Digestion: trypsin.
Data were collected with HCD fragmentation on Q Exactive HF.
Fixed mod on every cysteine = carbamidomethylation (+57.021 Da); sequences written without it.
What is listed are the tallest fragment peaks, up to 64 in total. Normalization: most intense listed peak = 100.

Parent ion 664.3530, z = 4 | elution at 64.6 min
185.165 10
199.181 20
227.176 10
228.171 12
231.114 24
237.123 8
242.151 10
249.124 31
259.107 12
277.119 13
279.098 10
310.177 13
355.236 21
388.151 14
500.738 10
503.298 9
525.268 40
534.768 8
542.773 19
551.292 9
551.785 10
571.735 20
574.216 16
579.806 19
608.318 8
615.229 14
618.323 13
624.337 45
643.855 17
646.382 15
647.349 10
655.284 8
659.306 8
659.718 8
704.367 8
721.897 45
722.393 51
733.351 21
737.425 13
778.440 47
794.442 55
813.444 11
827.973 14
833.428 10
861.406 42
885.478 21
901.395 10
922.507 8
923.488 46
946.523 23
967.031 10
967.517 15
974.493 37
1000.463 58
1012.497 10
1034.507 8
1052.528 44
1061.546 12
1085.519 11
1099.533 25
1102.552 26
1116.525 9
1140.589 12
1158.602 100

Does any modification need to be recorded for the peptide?
Yes, it is modified: deamidation on N15.

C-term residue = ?
K, lysine.

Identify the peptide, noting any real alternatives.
{"VKETTYYDVLGVKPN[Deamidated]ATQEELKK": 0.98}

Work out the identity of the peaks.
228.17 [b2] | 500.74 [b8²⁺] | 579.81 [y10²⁺] | 643.86 [y11²⁺] | 646.38 [y5] | 704.37 [b6-H2O] | 721.90 [y13²⁺] | 722.39 [y13²⁺ isotope] | 778.44 [y14²⁺] | 827.97 [y15²⁺] | 885.48 [y16²⁺] | 946.52 [y8] | 967.03 [y17²⁺] | 1000.46 [b8] | 1061.55 [y9] | 1099.53 [b9] | 1140.59 [y10-H2O] | 1158.60 [y10]